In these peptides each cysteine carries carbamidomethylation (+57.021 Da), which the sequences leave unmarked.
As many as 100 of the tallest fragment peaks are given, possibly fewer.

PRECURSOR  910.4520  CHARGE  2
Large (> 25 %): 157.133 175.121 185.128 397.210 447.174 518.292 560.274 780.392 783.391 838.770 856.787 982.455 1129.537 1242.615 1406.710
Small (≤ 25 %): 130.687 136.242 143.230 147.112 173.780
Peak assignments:
  147.112 y1
  157.133 a2
  185.128 b2
  397.210 b4-18
  518.292 y4
  560.274 b5-18
  780.392 y6
  982.455 y8
  1129.537 y9
  1242.615 y10
Peptide call: AIETYIFAMFDENKK 99%
Modifications: none | Calculated mass: 1818.8862 Da | Bonds covered: 7 of 14 | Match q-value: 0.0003 | Measured neutral mass: 1818.889 Da

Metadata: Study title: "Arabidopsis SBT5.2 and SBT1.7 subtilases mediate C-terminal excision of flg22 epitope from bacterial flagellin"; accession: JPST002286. Apoplastic fluid or o-chlorophenol-extracted culture medium proteins (or gel pieces) reduced with TCEP, alkylated, Lys-C/trypsin digested, C18 desalted; flagellin digests extracted without trypsin. Nano-LC C18, Q Exactive DDA, HCD top10. Recorded for this sample: organism: Arabidopsis thaliana; strain: Columbia; material: native 2D gel piece of submerged culture medium; genotype: wild type; medium: B5 liquid medium with 1% sucrose; extract: in-gel Lys-C/trypsin digest. The proteins underwent trypsin digestion. Fragmentation was carried out by HCD, with Q Exactive as the instrument.